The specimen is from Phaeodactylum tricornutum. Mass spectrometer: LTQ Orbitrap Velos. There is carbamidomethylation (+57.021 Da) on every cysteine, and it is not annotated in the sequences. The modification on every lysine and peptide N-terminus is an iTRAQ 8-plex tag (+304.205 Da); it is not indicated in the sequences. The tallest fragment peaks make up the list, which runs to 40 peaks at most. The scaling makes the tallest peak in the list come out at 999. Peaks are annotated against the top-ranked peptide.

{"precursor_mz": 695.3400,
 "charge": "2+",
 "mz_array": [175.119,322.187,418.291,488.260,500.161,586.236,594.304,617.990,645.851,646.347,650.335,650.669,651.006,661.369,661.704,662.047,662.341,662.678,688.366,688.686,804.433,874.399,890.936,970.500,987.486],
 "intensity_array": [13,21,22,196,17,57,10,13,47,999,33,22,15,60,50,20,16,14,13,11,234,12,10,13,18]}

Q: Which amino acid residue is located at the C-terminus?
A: R (arginine).

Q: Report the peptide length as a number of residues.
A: 9 residues.

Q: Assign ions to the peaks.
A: y1 = 175.119, y2 = 322.187, y4 = 586.236, b1 = 418.291, b5 = 804.433, y4-H3PO4 = 488.260, y8-H3PO4 = 874.399, b7-H3PO4 = 970.500, prec-H3PO4++ = 646.347

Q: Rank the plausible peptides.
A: LAAEDPS[Phospho]FR
Match probability: 0.99

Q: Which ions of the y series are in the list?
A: y1, y2 and y4.

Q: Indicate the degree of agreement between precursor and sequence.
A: We calculate m/z 695.3395, so the error is +0.8 ppm.

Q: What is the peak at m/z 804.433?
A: The peak at m/z 804.433 is assigned to b5, which represents the first 5 residues (LAAED), charge 1+.

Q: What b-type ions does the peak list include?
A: b1 and b5.